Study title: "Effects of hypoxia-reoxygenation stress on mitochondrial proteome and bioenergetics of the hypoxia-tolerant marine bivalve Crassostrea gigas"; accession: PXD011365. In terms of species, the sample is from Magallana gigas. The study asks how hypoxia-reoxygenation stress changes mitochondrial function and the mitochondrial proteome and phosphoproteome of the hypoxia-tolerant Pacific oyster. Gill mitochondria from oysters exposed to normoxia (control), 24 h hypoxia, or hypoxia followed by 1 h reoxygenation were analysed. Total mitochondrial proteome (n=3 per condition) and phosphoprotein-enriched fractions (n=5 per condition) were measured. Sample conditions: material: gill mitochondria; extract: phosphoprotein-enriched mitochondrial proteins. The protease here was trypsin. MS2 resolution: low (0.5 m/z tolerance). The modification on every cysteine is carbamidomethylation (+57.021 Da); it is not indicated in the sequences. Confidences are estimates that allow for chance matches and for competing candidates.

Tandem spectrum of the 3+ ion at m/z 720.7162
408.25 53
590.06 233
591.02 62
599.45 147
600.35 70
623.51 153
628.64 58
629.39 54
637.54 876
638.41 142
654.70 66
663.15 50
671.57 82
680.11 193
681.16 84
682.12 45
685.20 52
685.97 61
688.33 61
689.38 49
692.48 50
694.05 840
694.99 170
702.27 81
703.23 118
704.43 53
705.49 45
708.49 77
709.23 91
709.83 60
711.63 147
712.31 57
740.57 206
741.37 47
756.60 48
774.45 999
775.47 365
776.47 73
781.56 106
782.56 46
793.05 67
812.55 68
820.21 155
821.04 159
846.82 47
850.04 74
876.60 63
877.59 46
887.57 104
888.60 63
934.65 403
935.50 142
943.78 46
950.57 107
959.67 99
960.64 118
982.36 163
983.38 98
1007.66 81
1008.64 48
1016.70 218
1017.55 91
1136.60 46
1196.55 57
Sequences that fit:
1. KLGYDELYPGHIPTSTLQK (prob. 0.99)
Chemical formula: C99H154N24O30
Calculated monoisotopic mass: 2159.1263 Da
Precursor mass error: +0.2 ppm
Explained intensity: 54%
Backbone bonds with an ion: 8 of 18
Peak annotations: 590.06 = y11²⁺, 637.54 = b11²⁺, 671.57 = y12²⁺, 688.33 = b6-H2O, 694.05 = b12²⁺, 774.45 = y7, 775.47 = y7 M+1, 850.04 = y15²⁺, 887.57 = y8, 888.60 = y8 M+1, 934.65 = b17-H2O²⁺, 943.78 = b17²⁺, 982.36 = b8, 983.38 = b8 M+1, 1007.66 = b18²⁺ or y18-H2O²⁺, 1016.70 = y18²⁺, 1136.60 = b10